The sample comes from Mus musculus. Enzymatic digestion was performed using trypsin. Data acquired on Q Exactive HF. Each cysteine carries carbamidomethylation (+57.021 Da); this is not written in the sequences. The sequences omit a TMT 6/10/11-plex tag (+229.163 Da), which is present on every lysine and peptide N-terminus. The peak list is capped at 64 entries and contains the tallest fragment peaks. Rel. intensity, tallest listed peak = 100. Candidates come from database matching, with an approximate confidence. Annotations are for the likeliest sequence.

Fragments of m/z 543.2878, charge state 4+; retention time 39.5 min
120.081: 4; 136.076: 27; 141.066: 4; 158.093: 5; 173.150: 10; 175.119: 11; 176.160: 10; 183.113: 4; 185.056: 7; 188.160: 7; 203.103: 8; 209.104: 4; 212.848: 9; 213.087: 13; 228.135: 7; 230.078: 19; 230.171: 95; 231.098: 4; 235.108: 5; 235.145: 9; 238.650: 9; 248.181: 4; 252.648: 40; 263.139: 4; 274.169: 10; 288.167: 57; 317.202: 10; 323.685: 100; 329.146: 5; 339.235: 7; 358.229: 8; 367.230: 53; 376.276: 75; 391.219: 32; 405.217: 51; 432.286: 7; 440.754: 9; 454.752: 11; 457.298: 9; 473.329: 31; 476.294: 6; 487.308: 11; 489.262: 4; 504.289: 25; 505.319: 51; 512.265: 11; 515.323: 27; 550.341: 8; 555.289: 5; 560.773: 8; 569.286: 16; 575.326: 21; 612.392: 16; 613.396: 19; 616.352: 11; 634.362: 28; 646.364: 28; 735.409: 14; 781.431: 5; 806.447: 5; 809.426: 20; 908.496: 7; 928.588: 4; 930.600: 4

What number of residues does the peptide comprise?
A total of 15 residues.

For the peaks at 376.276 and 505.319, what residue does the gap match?
The match is glutamate (E): gap 129.043, residue mass 129.043.

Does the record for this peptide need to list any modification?
Yes. The peptide carries the following: deamidation on N7.

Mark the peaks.
376.276 [y1 +K]; 505.319 [y2 +E]; 634.362 [y3 +E]; 735.409 [y4 +T]; 806.447 [y5 +A]; 367.230 [b1 +H]; 504.289 [b2 +H]; 252.648 [b2^2]; 575.326 [b3 +A]; 288.167 [b3^2]; 646.364 [b4 +A]; 323.685 [b4^2]; 809.426 [b5 +Y]; 405.217 [b5^2]; 908.496 [b6 +V]; 454.752 [b6^2]; 512.265 [b7^2 +N(+0.98)]; 569.286 [b8^2 +N]; 487.308 [y2-H2O]; 616.352 [y3-H2O]; 560.773 [b8-NH3^2]; 339.235 [a1]; 476.294 [a2]; 781.431 [a5]; 203.103 [int(TE-CO)]; 209.104 [int(HA)]; 213.087 [int(TE-H2O)]; 228.135 [int(NL)]; 230.078 [int(N(+0.98)N)]; 231.098 [int(TE)]; 235.108 [int(AY)]; 235.145 [int(YV-CO)]; 263.139 [int(YV)]; 329.146 [int(VN(+0.98)N)]; 136.076 [immonium Y]; 230.171 [whole tag]

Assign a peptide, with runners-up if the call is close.
HHAAYVN(+0.98)NLNATEEK
Match confidence: good
Other contenders: HHAAYVNN(+0.98)LNATEEK [speculative]
These differ only in where the modification sits.

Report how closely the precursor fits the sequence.
Calculated m/z: 543.2878; error: 0.0 ppm.